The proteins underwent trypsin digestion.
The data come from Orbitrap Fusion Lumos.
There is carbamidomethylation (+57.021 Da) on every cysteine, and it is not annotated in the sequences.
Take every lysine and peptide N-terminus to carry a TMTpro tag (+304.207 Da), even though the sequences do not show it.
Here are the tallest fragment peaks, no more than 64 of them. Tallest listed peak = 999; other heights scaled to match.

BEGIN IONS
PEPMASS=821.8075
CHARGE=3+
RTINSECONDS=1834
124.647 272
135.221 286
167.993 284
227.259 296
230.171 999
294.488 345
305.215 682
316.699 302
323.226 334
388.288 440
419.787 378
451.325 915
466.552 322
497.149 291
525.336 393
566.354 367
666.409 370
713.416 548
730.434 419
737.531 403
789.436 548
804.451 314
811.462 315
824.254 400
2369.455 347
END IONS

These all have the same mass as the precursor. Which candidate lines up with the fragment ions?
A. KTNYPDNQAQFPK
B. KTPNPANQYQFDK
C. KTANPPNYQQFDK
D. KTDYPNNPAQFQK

KTPNPANQYQFDK, listed as B. In terms of matched b and y ions, the counts are 2 for A, 7 for B, 5 for C and 2 for D.

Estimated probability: 0.90
Annotated peaks: 451.325 = y1, 566.354 = y2, 713.416 = y3, 737.531 = b1, 419.787 = b2++, 525.336 = b4++, 666.409 = b7++, 730.434 = b8++, 305.215 = whole tag